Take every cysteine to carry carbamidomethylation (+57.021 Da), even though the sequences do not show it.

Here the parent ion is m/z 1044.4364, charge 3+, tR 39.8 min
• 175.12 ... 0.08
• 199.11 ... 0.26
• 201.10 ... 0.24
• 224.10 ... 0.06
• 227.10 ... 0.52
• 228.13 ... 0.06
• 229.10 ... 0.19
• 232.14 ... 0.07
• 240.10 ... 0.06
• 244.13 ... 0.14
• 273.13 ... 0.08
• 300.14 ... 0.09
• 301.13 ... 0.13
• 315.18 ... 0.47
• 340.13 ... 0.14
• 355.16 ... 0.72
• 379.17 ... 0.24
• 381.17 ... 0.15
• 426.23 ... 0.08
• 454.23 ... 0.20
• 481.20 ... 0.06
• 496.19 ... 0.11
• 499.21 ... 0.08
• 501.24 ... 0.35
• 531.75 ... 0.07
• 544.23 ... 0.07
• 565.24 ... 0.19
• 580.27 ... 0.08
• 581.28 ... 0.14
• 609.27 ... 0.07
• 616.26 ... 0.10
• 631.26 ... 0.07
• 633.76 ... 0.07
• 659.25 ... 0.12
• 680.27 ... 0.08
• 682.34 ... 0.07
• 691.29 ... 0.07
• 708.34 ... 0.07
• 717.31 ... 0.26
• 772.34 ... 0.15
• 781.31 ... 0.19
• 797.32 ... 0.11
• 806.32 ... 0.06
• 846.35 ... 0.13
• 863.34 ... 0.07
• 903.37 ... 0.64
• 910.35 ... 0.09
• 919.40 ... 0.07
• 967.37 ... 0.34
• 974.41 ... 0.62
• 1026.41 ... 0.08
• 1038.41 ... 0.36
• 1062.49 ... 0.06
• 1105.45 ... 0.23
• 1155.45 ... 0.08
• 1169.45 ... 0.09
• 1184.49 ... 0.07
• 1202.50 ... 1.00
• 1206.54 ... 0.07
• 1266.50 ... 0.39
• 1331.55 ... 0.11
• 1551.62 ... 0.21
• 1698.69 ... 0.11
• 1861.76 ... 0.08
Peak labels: y12-CH4SO 1202.50 | internal PEQ 355.16 | y9-CH4SO 903.37 | y10-CH4SO 974.41 | y3-CH4SO 315.18 | y12 1266.50 | y10 1038.41 | y5-CH4SO 501.24 | y9 967.37 | y7-CH4SO 717.31 | y3 379.17 | y11-CH4SO 1105.45 | y15-CH4SO 1551.62 | internal PEQV 454.23 | y5 565.24 | y7 781.31 | internal GWH 381.17 | y8-CH4SO 846.35 | y16-CH4SO 1698.69 | y13-CH4SO 1331.55 | internal DGWH 496.19 | y6-CH4SO 616.26 | y11 1169.45 | y8 910.35 | internal PMA 300.14 | y1 175.12 | y17-CH4SO 1861.76 | y6 680.27 | b5 499.21 | b6-H2O 580.27 | b11 1206.54 | internal GWHY 544.23 | y12++ 633.76 | internal PEQVID 682.34 | y2 232.14 | b3-H2O 224.10 | b5-H2O 481.20
Match: GSPEQVIDGWHYFGYEPMAGETDADM[Oxidation]GR
Probability: 0.90
Mods: oxidation on M26
Calculated mass: 3130.3073 Da
Backbone bonds with an ion: 13 of 27
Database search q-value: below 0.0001
Protein: Luciferase family protein (Fjoh_3196, A5FF09)
Species: Flavobacterium johnsoniae
Precursor neutral mass: 3130.287 Da
Order taken from the database: G1-Q5, V6-H11, Y12-E16, A24-D25

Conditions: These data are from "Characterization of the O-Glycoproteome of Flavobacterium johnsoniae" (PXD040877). Organism(s): Flavobacterium johnsoniae UW101. The sample: strain: UW101; material: soluble fraction; extract: SDS-PAGE gel bands, trypsin digest. enzyme=trypsin. Instrument = Orbitrap Fusion Lumos.